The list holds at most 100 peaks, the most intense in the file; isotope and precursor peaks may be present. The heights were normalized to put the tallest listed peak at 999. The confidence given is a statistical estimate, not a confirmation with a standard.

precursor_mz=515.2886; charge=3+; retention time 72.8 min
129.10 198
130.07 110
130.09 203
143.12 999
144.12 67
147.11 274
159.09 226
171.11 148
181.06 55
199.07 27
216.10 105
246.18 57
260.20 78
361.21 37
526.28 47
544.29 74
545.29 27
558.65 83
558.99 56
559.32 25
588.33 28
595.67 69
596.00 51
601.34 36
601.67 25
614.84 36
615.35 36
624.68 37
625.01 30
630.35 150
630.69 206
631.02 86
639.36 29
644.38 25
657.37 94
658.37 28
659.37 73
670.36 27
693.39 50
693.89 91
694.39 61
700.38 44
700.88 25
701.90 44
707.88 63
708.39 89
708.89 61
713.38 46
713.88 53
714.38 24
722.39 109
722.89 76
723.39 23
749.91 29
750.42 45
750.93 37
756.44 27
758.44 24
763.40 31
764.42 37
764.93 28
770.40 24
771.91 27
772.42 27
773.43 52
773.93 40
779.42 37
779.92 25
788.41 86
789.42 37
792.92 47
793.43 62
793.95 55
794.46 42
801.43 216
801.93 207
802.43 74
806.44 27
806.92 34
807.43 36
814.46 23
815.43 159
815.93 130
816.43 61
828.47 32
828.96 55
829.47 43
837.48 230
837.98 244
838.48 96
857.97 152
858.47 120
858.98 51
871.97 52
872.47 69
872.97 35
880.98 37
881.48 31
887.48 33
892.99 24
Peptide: KWQTLVEANIDVK, 99%
Formula: C70H114N18O21
Mass error: +2.2 ppm
Matched intensity: 20%
Source protein: Small ribosomal subunit protein eS1 (LOC113498677, A0A7E5W2S7)
Protein's organism: Trichoplusia ni
Fragment assignments: 147.11 -> y1, 246.18 -> y2, 361.21 -> y3, 588.33 -> y5, 659.37 -> y6, 788.41 -> y7, 887.48 -> y8, 544.29 -> b4, 657.37 -> b5, 756.44 -> b6, 129.10 -> y1-H2O, 130.09 -> y1-NH3, 770.40 -> y7-H2O, 526.28 -> b4-H2O, 639.36 -> b5-H2O, 159.09 -> W immonium, 545.29 -> b4 13C, 658.37 -> b5 13C, 789.42 -> y7 13C

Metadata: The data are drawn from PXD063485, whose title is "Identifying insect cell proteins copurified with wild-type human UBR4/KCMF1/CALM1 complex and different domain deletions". Origin (species): Trichoplusia ni. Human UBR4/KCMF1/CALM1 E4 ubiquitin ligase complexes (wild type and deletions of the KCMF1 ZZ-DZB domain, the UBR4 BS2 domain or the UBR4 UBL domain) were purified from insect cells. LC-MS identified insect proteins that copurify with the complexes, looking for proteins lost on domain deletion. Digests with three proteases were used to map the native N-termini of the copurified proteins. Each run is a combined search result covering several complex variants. Conditions of this sample: strain: High Five cells; material: purified recombinant human UBR4/KCMF1/CALM1 complex with copurified insect proteins; extract: HisTrap affinity and size-exclusion purification. The peptides result from digestion with trypsin. Note that the data were acquired on Orbitrap Exploris 480 with HCD fragmentation.